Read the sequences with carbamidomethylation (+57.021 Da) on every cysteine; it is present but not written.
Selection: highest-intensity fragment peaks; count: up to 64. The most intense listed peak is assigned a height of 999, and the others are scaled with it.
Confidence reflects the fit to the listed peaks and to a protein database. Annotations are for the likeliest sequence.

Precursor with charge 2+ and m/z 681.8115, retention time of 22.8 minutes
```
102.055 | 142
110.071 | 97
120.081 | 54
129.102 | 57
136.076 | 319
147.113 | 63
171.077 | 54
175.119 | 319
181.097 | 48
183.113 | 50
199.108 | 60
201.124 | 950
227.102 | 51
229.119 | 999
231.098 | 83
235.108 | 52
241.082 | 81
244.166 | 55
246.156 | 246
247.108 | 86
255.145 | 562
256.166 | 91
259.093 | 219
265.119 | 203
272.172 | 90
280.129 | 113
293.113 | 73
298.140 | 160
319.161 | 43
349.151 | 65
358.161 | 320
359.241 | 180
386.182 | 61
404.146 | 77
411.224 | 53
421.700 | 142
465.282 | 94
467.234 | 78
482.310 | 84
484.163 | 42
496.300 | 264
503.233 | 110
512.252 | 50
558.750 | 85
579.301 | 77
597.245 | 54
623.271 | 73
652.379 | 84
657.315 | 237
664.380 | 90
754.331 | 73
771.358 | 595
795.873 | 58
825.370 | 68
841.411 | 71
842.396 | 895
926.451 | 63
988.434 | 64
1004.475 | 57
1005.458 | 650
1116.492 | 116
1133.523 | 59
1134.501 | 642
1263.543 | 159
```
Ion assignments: 175.12 = y1; 246.16 = y2; 359.24 = y3; 496.30 = y4; 771.36 = y6; 386.18 = y6 2+; 842.40 = y7; 421.70 = y7 2+; 1005.46 = y8; 503.23 = y8 2+; 1134.50 = y9; 1263.54 = y10; 229.12 = b2; 358.16 = b3; 754.33 = y6-NH3; 825.37 = y7-NH3; 988.43 = y8-NH3; 1116.49 = y9-H2O; 558.75 = y9-H2O 2+; 623.27 = y10-H2O 2+; 201.12 = a2; 231.10 = int. EE-CO; 235.11 = int. YA; 241.08 = int. EE-H2O; 259.09 = int. EE; 265.12 = int. EY-CO; 293.11 = int. EY; 484.16 = int. AN[Deamidated]CH; 102.06 = imm. E; 110.07 = imm. H; 136.08 = imm. Y
Top candidate: VEEYAN[Deamidated]CHLAR
Estimated confidence: 0.99
Competing matches: -
Calculated monoisotopic mass: 1361.6034 Da
Protein match: Serotransferrin (TF, P02787)
Position in protein: 590-600
Taxon: Homo sapiens
Residues the ladder does not order: N6-C7

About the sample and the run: Species of origin: Homo sapiens. Recorded for this sample: clinical group: histologically normal; time: adult; material: kidney; extract: basic reversed-phase peptide fractionation; method: basic reversed-phase fractionation, LTQ Orbitrap Velos; fraction: 19. Fragmentation used: HCD.